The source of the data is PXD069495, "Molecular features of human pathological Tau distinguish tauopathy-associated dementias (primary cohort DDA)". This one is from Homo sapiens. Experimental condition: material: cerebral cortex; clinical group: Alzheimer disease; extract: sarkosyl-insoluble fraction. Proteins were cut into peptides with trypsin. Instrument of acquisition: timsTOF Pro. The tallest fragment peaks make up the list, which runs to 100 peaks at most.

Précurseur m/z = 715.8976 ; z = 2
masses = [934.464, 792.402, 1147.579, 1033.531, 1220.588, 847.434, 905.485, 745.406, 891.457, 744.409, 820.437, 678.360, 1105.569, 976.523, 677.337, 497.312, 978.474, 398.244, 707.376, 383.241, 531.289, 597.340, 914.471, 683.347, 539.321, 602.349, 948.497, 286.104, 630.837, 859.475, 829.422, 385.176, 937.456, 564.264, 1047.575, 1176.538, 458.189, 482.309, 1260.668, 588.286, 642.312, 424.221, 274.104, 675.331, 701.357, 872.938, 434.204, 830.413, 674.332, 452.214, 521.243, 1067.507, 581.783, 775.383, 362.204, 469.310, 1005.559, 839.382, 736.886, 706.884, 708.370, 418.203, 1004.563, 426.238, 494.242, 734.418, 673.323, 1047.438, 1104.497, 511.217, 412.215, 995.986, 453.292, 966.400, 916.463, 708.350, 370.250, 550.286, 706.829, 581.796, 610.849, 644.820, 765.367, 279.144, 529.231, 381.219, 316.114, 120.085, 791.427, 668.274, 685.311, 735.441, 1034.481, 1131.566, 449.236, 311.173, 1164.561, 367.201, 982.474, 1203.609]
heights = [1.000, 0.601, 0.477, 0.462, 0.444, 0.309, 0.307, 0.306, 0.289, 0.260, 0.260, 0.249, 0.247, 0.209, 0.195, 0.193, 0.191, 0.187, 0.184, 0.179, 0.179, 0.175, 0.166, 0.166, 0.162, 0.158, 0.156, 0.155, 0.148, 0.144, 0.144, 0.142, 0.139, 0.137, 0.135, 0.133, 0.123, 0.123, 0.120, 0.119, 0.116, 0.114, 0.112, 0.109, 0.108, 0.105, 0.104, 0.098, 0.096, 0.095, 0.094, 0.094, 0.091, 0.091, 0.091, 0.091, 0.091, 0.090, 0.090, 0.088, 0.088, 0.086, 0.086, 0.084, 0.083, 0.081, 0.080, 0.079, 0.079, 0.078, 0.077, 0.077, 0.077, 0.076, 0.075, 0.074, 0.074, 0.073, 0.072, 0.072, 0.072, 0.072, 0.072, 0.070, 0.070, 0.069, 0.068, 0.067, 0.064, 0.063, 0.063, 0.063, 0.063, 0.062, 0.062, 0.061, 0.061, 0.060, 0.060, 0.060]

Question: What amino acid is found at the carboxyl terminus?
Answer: Lysine (K)

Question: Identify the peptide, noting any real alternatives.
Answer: VALNVSC(pam)ANLLDK (confidence 90%)

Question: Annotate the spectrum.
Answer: 381.22 b4-NH3 | 398.24 b4 | 424.22 y7^2+ | 497.31 b5 | 602.35 y5 | 630.84 y11^2+ | 706.88 prec-H2O^2+ | 707.38 prec-NH3^2+ | 829.42 b8 | 830.41 y7-NH3 | 847.43 y7 | 916.46 y8-H2O | 934.46 y8 | 1033.53 y9 | 1147.58 y10 | 1260.67 y11

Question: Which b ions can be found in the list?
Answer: b4, b5 and b8.